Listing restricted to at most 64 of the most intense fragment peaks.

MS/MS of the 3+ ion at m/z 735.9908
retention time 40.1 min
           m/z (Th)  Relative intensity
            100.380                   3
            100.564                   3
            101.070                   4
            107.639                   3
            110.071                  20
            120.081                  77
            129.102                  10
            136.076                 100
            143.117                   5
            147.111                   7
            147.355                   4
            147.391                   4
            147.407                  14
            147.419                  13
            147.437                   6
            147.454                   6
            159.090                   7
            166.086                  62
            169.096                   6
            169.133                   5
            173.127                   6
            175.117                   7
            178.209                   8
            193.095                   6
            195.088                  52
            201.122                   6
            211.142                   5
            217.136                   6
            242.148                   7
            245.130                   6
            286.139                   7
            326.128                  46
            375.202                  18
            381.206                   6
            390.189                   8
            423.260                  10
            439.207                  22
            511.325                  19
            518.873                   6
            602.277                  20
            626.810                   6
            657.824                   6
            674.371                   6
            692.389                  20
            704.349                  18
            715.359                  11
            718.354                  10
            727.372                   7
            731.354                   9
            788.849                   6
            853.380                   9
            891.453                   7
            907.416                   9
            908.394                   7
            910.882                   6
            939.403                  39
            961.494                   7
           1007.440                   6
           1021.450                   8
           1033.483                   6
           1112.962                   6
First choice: GHMLYLTGDRGIM(+15.99)DEDGYF (0.99)
Chemical formula: C96H140N24O32S2
Backbone bonds with an ion: 12 of 18
Measured neutral mass: 2204.951 Da
Residues whose order the peaks leave open: G1-H2, T7-I12
What each peak is:
  110.071 H immonium
  120.081 F immonium
  136.076 Y immonium
  166.086 y(1)
  195.088 b(2)
  217.136 internal ML-CO
  245.130 internal ML
  326.128 b(3)
  439.207 b(4)
  602.277 b(5)
  657.824 b(12)²⁺
  715.359 b(6)
  731.354 b(13)²⁺
  788.849 b(14)²⁺
  853.380 b(15)²⁺
  910.882 b(16)²⁺
  939.403 b(17)²⁺

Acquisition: Conditions of this sample: run type: standard; material: synthetic tryptic peptide pool. Spectra from Orbitrap Fusion ETD, fragmentation method HCD. These are synthetic peptides, not a digest.